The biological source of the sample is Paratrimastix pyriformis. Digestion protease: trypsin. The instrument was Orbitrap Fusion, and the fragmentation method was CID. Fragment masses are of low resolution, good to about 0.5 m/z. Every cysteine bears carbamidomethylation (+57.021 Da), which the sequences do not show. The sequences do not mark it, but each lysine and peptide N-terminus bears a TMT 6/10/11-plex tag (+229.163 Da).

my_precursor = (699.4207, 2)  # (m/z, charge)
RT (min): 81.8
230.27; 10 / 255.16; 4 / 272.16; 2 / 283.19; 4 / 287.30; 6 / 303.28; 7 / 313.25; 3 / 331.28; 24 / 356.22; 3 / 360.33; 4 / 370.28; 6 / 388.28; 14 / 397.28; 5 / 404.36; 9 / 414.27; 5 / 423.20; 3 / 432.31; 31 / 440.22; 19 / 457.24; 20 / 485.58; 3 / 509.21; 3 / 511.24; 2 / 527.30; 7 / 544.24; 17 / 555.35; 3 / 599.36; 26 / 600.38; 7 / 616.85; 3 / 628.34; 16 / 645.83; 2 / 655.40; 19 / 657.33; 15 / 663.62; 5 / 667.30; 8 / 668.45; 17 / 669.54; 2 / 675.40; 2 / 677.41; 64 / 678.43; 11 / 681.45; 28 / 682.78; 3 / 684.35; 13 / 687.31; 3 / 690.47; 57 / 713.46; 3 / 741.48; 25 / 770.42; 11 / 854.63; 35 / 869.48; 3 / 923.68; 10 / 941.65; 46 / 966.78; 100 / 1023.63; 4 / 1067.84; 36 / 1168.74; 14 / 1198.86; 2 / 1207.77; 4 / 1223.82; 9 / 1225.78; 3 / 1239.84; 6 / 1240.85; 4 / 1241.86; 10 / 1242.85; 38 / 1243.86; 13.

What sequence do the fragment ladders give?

At charge 2+, a precursor m/z of 699.4207 gives a neutral mass of 1396.827 Da.

y series (read from the C-terminus; start 19.018, water plus a proton):
y? 360.33: +341.31 = a gap, left open
y? 457.24: +96.91 = P
y? 544.24: +87.00 = S
y? 657.33: +113.09 = L/I
y? 770.42: +113.09 = L/I
y? 869.48: +99.06 = V
y? 966.78: +97.30 = P
y? 1067.84: +101.06 = T
Mass difference, last y ion to MH+: 329.99 = T with the terminal +229.16

Take a proton (1.007) as the start and read the b series from the N-terminus:
b1 331.28: +330.27 = T with the terminal +229.16
b2 432.31: +101.03 = T
b4 628.34: +196.03 = a gap that may be P + V (this step gives no order)
b5 741.48: +113.14 = L/I
b6 854.63: +113.15 = L/I
b7 941.65: +87.02 = S
b? 1223.82: +282.17 = a gap, left open
MH+ - H2O - last b ion: 156.00 = R

Between the cleavages of b 1223.82 and y 360.33, by the precursor mass: 185.31 = a gap that may be A + N, or G + Q (this step gives no order)

What the steps support is TTPVLLSP[185.31 Da]R; they leave the rest open. L stands for leucine or isoleucine, which have the same mass.

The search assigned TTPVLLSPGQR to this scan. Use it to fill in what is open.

- GQ: calculated 185.080, observed 185.31
Peptide mass: 1396.824 Da (calculated).

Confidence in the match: secure
Fragment assignments: y3 = 360.33, y4 = 457.24, y5 = 544.24, y6 = 657.33, y7 = 770.42, y8 = 869.48, y9 = 966.78, y10 = 1067.84, b1 = 331.28, b2 = 432.31, b4 = 628.34, b5 = 741.48, b6 = 854.63, b7 = 941.65, b10 = 1223.82, y4-NH3 = 440.22, y5-NH3 = 527.30, b2-H2O = 414.27, b3-H2O = 511.24, b7-H2O = 923.68, a2 = 404.36, a5 = 713.46, precursor-H2O++ = 690.47